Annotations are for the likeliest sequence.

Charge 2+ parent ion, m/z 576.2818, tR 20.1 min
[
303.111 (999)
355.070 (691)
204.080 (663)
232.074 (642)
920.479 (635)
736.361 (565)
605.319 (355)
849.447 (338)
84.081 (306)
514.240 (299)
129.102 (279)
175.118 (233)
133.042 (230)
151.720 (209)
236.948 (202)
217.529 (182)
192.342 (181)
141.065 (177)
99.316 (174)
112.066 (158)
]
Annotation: y6 = 605.319, y7 = 736.361, y8 = 849.447, y9 = 920.479, b2 = 232.074, b3 = 303.111, y1-H2O = 129.102, a1 = 133.042, a2 = 204.080, immonium K-NH3 = 84.081
Proposed peptides:
  C[+57.0215]AALMSDKGAK: fairly confident, 90%
PTMs: carbamidomethylation on C1
Calculated mass: 1150.5475 Da
Backbone bonds with an ion: 4 of 10
Species: Bacillus atrophaeus
Measured neutral mass: 1150.549 Da

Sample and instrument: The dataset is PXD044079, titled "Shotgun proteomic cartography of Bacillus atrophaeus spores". The sample analysed here came from Bacillus atrophaeus ATCC 9372. Conditions of this sample: strain: ATCC 9372; material: spores; extract: SDS-PAGE single band, trypsin digest. Proteolysis was carried out with trypsin. The mass spectrometer was Q Exactive HF.